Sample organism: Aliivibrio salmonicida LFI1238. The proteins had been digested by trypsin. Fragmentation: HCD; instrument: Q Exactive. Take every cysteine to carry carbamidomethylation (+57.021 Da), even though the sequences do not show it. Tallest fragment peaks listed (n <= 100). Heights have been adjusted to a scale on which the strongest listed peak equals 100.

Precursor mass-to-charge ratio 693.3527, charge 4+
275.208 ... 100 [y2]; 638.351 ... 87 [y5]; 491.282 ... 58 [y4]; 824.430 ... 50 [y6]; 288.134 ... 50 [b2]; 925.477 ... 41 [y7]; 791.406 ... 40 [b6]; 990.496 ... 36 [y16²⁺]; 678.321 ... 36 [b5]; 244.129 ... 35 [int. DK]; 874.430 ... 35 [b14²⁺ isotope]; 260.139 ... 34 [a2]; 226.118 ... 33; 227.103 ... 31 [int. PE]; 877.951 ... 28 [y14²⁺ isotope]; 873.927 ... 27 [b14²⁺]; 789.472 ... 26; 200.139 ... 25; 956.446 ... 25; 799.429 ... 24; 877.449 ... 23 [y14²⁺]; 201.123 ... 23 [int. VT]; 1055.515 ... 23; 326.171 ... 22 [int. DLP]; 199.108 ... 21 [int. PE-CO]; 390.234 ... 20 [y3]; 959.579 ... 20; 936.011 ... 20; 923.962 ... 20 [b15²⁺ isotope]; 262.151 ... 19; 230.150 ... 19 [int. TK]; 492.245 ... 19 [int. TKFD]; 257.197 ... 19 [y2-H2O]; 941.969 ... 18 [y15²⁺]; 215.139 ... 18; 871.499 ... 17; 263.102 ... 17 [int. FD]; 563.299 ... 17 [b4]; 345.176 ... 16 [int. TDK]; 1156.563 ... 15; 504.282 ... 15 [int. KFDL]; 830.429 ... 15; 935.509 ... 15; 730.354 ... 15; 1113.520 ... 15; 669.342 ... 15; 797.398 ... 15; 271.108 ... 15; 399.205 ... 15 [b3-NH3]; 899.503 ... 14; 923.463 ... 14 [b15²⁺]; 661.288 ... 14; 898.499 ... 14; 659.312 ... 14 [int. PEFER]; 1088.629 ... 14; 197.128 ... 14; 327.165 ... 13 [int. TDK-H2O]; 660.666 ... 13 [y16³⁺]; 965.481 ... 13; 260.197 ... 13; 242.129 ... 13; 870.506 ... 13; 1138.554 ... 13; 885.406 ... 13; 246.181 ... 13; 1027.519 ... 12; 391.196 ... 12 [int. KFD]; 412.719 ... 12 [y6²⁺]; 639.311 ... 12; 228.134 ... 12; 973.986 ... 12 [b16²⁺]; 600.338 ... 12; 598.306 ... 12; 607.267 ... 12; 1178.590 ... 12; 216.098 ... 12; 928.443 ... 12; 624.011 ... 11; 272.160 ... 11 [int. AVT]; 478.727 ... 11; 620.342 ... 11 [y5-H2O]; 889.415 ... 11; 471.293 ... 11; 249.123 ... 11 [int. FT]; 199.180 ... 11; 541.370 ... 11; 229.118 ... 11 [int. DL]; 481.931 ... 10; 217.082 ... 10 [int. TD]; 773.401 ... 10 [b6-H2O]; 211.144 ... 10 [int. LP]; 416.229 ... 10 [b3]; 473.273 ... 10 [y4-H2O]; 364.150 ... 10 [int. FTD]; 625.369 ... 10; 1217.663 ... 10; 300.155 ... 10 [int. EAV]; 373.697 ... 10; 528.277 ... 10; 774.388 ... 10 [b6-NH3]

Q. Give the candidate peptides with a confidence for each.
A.
- WTKFDLPEFERPEAVTWFTDKK, very high, 99%

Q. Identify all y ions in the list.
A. y2, y3, y4, y5, y6, y7, y14, y15 and y16.